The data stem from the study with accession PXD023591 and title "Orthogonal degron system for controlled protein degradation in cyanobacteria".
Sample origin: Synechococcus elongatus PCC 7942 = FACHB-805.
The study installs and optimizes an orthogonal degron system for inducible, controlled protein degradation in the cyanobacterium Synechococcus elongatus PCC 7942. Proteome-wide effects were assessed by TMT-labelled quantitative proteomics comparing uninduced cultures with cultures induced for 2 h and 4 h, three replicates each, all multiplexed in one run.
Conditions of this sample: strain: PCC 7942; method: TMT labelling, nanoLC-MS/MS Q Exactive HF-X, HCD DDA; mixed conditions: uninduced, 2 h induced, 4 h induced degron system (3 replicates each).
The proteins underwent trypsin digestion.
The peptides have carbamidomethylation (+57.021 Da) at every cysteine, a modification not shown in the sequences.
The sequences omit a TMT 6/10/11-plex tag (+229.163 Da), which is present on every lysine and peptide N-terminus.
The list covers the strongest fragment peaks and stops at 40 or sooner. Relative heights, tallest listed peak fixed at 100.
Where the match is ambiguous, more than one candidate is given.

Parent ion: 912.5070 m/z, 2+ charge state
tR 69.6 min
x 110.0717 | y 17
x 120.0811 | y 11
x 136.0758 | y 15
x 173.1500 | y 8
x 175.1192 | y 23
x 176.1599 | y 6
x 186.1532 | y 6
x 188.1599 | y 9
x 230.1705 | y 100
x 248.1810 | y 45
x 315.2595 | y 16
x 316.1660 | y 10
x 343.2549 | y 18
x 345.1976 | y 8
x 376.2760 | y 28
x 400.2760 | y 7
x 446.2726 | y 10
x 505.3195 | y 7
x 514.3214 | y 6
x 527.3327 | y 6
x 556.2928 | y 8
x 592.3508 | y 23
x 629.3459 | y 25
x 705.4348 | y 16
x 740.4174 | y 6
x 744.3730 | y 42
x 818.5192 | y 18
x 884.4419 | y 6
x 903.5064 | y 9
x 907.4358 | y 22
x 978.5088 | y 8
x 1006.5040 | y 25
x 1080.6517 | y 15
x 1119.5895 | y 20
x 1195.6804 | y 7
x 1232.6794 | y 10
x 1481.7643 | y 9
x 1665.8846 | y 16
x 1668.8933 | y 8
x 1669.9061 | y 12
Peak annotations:
m/z 376.2760: y1
m/z 505.3195: y2
m/z 592.3508: y3
m/z 705.4348: y4
m/z 818.5192: y5
m/z 1080.6517: y7
m/z 1195.6804: y8
m/z 1481.7643: y11
m/z 343.2549: b1
m/z 400.2760: b2
m/z 514.3214: b3
m/z 629.3459: b4
m/z 744.3730: b5
m/z 907.4358: b6
m/z 1006.5040: b7
m/z 1119.5895: b8
m/z 1232.6794: b9
m/z 315.2595: a1
m/z 978.5088: a7
m/z 903.5064: p-H2O²⁺
m/z 136.0758: imm Y
m/z 230.1705: tag ion
Possible identities:
1. LGNDDYVLLSEK - secure, 99%
Molecular formula: C76[13C]8H136N16[15N]2O26 | Error: -4.8 ppm | Backbone bonds with an ion: 11 of 11 | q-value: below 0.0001 | Protein: Co-chaperonin GroES (groES, P22880) | Protein positions: 85-96